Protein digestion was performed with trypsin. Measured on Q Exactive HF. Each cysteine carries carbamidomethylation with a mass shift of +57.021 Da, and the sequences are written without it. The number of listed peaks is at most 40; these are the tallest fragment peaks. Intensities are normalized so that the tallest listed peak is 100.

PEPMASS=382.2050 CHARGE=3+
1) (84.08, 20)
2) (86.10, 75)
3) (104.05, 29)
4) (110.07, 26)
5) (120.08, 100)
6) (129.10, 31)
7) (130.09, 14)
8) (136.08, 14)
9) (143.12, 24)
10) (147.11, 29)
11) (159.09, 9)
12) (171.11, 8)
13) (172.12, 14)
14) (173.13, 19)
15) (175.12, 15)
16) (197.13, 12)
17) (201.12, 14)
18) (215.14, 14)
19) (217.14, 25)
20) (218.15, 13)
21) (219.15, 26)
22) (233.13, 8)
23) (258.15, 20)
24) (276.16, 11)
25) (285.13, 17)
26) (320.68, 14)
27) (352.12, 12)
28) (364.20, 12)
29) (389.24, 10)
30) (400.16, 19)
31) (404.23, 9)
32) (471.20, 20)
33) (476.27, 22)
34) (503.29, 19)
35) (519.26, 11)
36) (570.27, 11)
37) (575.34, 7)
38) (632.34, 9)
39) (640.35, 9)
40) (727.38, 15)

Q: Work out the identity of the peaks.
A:
y1	147.11
y2	276.16
y3	389.24
y4	476.27
y5	575.34
b2	285.13
b3	400.16
b4	471.20
b5	570.27
y1-H2O	129.10
y1-NH3	130.09
y2-H2O	258.15
int(AV-CO)	143.12
int(AV)	171.11
int(SL-CO)	173.13
int(SL)	201.12
imm K-NH3	84.08
imm L/I	86.10
imm H	110.07
imm F	120.08

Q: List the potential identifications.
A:
1) FHDAVVSLEK (confidence 0.99)

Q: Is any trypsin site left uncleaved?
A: Missed cleavages: none.